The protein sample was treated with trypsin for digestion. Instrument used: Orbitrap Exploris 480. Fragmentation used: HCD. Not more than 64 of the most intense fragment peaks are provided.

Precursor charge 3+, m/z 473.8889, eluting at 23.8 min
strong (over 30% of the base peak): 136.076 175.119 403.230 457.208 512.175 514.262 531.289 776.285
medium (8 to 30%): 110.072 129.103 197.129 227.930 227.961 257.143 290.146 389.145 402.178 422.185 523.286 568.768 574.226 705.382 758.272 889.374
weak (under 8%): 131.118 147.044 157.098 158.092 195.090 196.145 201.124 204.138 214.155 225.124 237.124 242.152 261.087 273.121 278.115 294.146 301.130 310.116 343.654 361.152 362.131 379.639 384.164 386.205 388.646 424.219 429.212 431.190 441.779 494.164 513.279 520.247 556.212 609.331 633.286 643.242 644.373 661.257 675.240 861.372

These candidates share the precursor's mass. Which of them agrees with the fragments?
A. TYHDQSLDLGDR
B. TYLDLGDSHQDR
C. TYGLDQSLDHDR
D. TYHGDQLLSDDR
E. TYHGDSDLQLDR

E fits best. Matched b and y ion counts: 3 for A, 2 for B, 2 for C, 4 for D and 11 for E.

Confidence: almost certain
Peak identities: 175.119 y1, 290.146 y2, 403.230 y3, 531.289 y4, 644.373 y5, 402.178 b3, 574.226 b5, 661.257 b6, 776.285 b7, 388.646 b7++, 889.374 b8, 158.092 y1-NH3, 273.121 y2-NH3, 386.205 y3-NH3, 513.279 y4-H2O, 514.262 y4-NH3, 257.143 y4-H2O++, 384.164 b3-H2O, 556.212 b5-H2O, 643.242 b6-H2O, 758.272 b7-H2O, 379.639 b7-H2O++, 237.124 a2, 861.372 a8, 214.155 internal LQ-CO, 242.152 internal LQ, 301.130 internal YH, 310.116 internal HGD, 110.072 imm. H, 136.076 imm. Y